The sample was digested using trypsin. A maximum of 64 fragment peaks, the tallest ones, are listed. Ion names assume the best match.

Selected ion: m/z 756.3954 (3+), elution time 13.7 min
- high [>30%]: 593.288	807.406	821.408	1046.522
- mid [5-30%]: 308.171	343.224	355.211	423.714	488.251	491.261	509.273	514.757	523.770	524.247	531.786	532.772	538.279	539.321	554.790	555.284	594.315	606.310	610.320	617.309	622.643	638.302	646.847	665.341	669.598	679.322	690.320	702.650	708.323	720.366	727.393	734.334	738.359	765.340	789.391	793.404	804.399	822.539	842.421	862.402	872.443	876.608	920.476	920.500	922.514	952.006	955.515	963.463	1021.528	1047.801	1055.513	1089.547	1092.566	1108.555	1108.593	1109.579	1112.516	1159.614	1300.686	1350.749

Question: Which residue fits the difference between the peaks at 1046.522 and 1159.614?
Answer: Subtraction gives 113.092, which matches the residue mass of leucine or isoleucine (L/I) (113.084).

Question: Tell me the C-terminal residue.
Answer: That is lysine (K).

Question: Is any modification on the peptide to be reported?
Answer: No reportable modification.

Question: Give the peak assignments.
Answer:
m/z 355.21: y3 +AHK
m/z 720.37: y6 +DLH
m/z 807.41: y7 +S
m/z 920.50: y8 +L
m/z 1021.53: y9 +T
m/z 1108.59: y10 +S
m/z 554.79: y10^2
m/z 646.85: y12^2 +AL
m/z 952.01: y18^2
m/z 708.32: b7
m/z 821.41: b8 +L
m/z 488.25: b10^2 +PG
m/z 1046.52: b11 +A
m/z 523.77: b11^2
m/z 1159.61: b12 +L
m/z 789.39: y7-18
m/z 1089.55: y21-18^2
m/z 690.32: b7-18
m/z 514.76: b11-18^2
m/z 665.34: b14-18^2
m/z 308.17: int. GHL

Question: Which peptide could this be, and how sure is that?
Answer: AVGHLDDLPGALSTLSDLHAHK (0.99)

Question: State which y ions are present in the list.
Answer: y3, y6, y7, y8, y9, y10, y12 and y18.

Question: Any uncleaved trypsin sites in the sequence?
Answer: It has none.

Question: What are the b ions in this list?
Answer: b7, b8, b10, b11 and b12.